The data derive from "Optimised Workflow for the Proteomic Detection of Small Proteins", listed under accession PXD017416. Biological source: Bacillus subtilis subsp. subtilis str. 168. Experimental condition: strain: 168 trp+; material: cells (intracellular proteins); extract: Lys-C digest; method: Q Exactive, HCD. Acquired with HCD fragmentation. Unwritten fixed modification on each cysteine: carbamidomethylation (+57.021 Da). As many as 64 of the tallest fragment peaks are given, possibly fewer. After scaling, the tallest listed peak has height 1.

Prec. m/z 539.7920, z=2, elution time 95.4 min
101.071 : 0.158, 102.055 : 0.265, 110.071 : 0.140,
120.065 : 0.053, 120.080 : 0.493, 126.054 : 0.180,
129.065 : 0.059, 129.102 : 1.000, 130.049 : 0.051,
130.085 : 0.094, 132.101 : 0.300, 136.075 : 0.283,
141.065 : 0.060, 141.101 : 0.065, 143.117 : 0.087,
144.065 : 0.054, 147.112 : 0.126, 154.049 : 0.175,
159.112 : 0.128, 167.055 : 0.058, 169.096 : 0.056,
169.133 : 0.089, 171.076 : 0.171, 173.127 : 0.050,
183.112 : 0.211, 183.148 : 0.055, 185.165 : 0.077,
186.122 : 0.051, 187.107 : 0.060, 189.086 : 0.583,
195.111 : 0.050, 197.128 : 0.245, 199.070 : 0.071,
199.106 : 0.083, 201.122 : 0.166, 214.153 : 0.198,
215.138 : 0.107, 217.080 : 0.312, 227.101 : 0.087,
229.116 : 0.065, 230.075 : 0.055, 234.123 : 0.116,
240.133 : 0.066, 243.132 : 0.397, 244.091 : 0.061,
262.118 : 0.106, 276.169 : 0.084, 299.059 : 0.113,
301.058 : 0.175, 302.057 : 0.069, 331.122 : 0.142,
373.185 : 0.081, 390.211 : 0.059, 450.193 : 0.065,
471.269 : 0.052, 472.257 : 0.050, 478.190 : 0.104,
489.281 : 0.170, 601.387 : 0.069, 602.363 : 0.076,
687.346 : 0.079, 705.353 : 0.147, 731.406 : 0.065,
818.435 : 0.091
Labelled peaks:
ion	m/z
immonium E	102.055
immonium F	120.080
y1	132.101
a2	189.086
b2-18	199.070
b2	217.080
y2-18	243.132
b3	331.122
internal NFK	390.211
a4	450.193
b4	478.190
internal NFKV	489.281
y5	601.387
b6-18	687.346
b6	705.353
b7	818.435
Call: SENFKVLEL
Assignment confidence: high
Modified residues: none
Molecular formula: C49H79N11O16
Intensity explained: 37%
Bond coverage: 6 of 8
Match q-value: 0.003
Observed mass: 1077.569 Da
Peptide ends: one end was not made by the enzyme
Order not fixed by the main ion series: S1-E2, K5-V6